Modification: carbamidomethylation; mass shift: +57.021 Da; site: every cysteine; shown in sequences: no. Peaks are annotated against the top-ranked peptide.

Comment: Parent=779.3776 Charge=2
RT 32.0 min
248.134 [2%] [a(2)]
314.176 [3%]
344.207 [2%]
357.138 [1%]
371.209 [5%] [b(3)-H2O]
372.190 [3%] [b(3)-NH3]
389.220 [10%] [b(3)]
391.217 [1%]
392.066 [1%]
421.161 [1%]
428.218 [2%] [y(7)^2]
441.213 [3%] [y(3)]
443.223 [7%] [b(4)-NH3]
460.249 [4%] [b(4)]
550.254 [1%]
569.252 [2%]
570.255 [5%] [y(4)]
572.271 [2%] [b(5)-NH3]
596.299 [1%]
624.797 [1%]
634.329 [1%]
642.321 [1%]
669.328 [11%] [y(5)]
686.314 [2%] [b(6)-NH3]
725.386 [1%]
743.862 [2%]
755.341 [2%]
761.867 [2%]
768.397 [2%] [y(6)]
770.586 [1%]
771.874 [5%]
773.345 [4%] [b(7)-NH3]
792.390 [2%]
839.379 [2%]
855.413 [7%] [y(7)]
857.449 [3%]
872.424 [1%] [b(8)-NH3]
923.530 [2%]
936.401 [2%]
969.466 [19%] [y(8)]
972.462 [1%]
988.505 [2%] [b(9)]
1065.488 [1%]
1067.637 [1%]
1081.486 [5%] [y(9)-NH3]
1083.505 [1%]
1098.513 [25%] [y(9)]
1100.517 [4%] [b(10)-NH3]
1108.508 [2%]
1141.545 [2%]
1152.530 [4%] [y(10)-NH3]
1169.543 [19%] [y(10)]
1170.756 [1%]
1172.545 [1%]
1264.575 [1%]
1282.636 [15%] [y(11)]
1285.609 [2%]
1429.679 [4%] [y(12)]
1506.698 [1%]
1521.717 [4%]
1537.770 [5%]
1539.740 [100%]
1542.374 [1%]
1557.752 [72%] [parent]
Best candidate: QFLAENSVVEYMK (very strong)
Precursor mass error: -8.9 ppm; Cleavages seen: 10 of 12; Protein's organism: Periconia digitata; Observed mass: 1556.741 Da

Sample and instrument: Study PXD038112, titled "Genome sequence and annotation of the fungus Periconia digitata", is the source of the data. The sample was taken from Periconia digitata. Sample details: strain: Y3 (CNCM I-4278); material: mycelium. enzyme=trypsin. Data acquired on timsTOF Pro.